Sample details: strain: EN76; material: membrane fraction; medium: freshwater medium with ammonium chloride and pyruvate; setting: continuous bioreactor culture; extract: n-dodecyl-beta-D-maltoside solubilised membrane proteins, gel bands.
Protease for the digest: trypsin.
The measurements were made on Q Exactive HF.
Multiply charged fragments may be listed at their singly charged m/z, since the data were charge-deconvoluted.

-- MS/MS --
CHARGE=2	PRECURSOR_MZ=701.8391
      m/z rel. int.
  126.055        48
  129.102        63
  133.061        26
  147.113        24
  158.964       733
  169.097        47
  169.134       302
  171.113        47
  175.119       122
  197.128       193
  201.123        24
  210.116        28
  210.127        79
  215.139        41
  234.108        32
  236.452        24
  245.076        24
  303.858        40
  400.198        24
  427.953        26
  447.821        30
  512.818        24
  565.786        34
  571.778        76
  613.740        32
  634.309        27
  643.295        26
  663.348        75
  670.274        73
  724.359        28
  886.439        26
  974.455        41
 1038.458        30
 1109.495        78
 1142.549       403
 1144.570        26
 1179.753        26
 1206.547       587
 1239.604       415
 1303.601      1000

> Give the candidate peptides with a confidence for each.
VPPAMEDLM[+15.9949]IDR
How sure: fairly confident, 95%

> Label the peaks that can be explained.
{"int(PA)": 169.097, "a2": 169.134, "y1": 175.119, "b2": 197.128, "int(ED)": 245.076, "y11-H2O^2": 643.295, "y5": 663.348, "y8-CH4SO": 974.455, "y8": 1038.458, "y9": 1109.495, "y10-CH4SO": 1142.549, "y10": 1206.547, "y11-CH4SO": 1239.604, "y11": 1303.601}

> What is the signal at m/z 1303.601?
Identity of m/z 1303.601: y11 - the last 11 residues (PPAMEDLMIDR), charge 1+.

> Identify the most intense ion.
m/z 1303.601 is y11: the last 11 residues (PPAMEDLMIDR), charge 1+.

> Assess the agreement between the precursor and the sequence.
The m/z calculates to 701.8389, so the error is +0.3 ppm.

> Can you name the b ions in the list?
b2.